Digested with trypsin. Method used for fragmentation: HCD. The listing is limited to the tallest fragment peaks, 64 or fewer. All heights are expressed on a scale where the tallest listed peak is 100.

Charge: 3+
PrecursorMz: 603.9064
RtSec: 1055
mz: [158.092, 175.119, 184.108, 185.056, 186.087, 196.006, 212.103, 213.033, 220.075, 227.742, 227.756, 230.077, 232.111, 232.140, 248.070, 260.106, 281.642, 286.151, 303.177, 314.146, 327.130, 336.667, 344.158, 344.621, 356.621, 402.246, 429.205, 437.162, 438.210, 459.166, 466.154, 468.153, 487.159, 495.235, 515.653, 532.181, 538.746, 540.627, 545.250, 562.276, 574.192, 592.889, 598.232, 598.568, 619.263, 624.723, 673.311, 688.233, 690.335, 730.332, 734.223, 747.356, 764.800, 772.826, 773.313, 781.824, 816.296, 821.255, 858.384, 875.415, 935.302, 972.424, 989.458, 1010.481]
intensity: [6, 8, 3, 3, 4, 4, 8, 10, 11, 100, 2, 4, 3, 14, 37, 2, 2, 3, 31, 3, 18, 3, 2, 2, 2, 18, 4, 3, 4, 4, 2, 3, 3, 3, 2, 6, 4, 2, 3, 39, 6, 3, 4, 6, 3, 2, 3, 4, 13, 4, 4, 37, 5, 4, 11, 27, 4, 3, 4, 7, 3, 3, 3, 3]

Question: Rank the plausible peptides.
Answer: SC[+57.0215]PNDC[+57.0215]SNQGQC[+57.0215]VAGR [99%]

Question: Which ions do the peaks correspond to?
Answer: y1 at 175.12, y2 at 232.14, y3 at 303.18, y4 at 402.25, y5 at 562.28, y5(2+) at 281.64, y6 at 690.34, y7 at 747.36, y8 at 875.42, y8(2+) at 438.21, y9 at 989.46, y9(2+) at 495.24, y10(2+) at 538.75, y14(2+) at 781.82, b2 at 248.07, b4 at 459.17, b5 at 574.19, b6 at 734.22, b7 at 821.26, b8 at 935.30, y1-NH3 at 158.09, y3-NH3 at 286.15, y5-NH3 at 545.25, y6-NH3 at 673.31, y7-NH3 at 730.33, y8-NH3 at 858.38, y9-NH3 at 972.42, y14-H2O(2+) at 772.83, y14-NH3(2+) at 773.31, a2 at 220.08, precursor-NH3(3+) at 598.23, int PN-CO at 184.11, int QG at 186.09, int PN at 212.10, int ND at 230.08, int C[+57.0215]V-CO at 232.11, int C[+57.0215]V at 260.11, int QGQ at 314.15, int PND at 327.13, int C[+57.0215]PND at 487.16, int PNDC[+57.0215]SN at 688.23, precursor-NH3(3+) isotope at 598.57

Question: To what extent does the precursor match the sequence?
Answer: The calculated value is m/z 603.9069, and the resulting error is -0.8 ppm.

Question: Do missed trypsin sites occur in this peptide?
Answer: No, none.

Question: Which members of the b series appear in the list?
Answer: b2, b4, b5, b6, b7 and b8.